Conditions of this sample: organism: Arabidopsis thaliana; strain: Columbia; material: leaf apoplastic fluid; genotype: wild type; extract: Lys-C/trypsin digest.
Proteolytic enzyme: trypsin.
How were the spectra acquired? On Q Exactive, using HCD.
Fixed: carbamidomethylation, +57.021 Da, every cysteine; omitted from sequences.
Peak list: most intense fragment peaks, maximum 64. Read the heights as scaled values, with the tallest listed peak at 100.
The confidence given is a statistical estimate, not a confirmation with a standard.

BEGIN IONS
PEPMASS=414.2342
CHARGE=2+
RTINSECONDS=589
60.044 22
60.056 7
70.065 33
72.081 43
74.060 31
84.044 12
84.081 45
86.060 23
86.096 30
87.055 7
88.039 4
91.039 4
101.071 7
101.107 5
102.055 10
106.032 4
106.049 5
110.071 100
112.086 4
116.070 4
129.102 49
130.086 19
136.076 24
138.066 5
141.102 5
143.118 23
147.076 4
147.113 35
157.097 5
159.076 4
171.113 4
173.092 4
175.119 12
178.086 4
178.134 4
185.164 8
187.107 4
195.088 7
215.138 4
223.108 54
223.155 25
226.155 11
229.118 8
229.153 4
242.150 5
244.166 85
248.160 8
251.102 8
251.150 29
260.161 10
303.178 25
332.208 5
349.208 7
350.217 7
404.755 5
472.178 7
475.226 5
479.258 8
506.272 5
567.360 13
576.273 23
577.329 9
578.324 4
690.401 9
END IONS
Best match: HLVETTK
Confidence: uncertain
Other possibilities: HIVETTK, uncertain
Interpreted peaks (first sequence):
72.081,V immonium
74.060,T immonium
84.044,E-H2O immonium
84.081,K-NH3 immonium
86.096,L/I immonium
101.107,K immonium
102.055,E immonium
110.071,H immonium
129.102,y1-H2O
130.086,y1-NH3
147.113,y1
223.155,a2
248.160,y2
251.150,b2
332.208,b3-H2O
349.208,y3
350.217,b3
479.258,b4
690.401,y6